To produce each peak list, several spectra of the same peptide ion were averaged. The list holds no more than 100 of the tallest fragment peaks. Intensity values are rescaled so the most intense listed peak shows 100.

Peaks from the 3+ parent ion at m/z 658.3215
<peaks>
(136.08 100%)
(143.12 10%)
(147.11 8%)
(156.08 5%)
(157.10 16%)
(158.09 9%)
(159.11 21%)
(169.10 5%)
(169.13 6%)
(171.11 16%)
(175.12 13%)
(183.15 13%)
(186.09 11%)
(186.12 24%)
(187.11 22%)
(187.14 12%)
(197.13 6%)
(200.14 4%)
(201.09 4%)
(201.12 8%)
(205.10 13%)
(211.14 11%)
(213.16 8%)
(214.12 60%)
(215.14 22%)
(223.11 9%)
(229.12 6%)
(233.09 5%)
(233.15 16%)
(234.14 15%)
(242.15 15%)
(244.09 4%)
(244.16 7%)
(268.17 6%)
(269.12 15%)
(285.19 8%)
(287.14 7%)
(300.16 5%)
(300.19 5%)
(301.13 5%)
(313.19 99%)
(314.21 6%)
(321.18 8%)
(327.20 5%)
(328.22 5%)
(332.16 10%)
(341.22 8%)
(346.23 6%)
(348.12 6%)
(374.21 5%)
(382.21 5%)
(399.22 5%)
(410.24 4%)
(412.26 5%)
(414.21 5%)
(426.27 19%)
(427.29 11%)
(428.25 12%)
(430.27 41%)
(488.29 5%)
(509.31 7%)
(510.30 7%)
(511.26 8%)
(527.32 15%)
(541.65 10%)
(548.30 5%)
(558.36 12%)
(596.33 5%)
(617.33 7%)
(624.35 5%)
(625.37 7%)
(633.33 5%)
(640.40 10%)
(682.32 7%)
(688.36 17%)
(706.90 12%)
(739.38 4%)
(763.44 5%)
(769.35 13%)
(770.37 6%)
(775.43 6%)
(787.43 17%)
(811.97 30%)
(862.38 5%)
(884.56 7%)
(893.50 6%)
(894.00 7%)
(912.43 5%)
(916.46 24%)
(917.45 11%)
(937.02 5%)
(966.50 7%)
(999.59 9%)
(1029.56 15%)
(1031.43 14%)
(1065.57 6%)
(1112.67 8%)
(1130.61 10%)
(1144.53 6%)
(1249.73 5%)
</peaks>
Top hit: YKFDTIADN[+0.9840]ENLNISSK
Estimated confidence: more likely than not, 80%
Could also be: YKFDTIADNEN[+0.9840]LNISSK [less likely, 5%]
The fragments leave the site open.
From protein: Membrane protein insertase YidC (yidC, P25714) | Residues: 233-249 | Taxon: Escherichia coli
Ions assigned under the best match: 136.08 imm. Y, 147.11 y1+, 234.14 y2+, 321.18 y3+, 548.30 y5+, 775.43 y7+

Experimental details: Source species: Escherichia coli. The data were collected using HCD fragmentation.